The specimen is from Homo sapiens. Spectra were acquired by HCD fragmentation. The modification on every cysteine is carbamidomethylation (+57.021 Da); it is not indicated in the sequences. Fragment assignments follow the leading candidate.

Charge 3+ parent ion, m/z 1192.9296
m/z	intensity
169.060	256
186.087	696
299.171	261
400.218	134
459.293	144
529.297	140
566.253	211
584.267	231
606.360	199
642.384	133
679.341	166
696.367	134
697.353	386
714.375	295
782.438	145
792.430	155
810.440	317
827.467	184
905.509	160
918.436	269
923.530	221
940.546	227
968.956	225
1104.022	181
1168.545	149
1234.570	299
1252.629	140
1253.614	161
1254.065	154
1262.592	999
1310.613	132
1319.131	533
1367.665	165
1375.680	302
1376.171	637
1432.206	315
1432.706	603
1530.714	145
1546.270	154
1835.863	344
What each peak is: y4 at 459.293 | y5 at 606.360 | y10 at 1252.629 | y11 at 1367.665 | y12 at 1530.714 | y15 at 1835.863 | y15(2+) at 918.436 | y16(2+) at 968.956 | y19(2+) at 1104.022 | y20(2+) at 1168.545 | y22(2+) at 1262.592 | y23(2+) at 1319.131 | y24(2+) at 1375.680 | y25(2+) at 1432.206 | b2 at 186.087 | b3 at 299.171 | b4 at 400.218 | b7 at 714.375 | b8 at 827.467 | b9 at 940.546 | y22-NH3(2+) at 1254.065 | y23-NH3(2+) at 1310.613 | b2-NH3 at 169.060 | b6-NH3 at 584.267 | b7-H2O at 696.367 | b7-NH3 at 697.353 | b8-NH3 at 810.440 | b9-NH3 at 923.530 | y24(2+) M+1 at 1376.171 | y25(2+) M+1 at 1432.706
Proposed peptide: GQLTSNLLLIGMEGNVTPAHYDEQQNFFAQIK, 99%
Mods: none
Theoretical neutral mass: 3575.7719 Da
Error: -1.4 ppm
Explained intensity: 84%
Bond coverage: 16 of 31
Organism: Homo sapiens
Measured neutral mass: 3575.767 Da
Residues whose order the peaks leave open: G1-Q2, S5-L7, G11-M12, G14-V16, P18-H20, E23-F27, A29-K32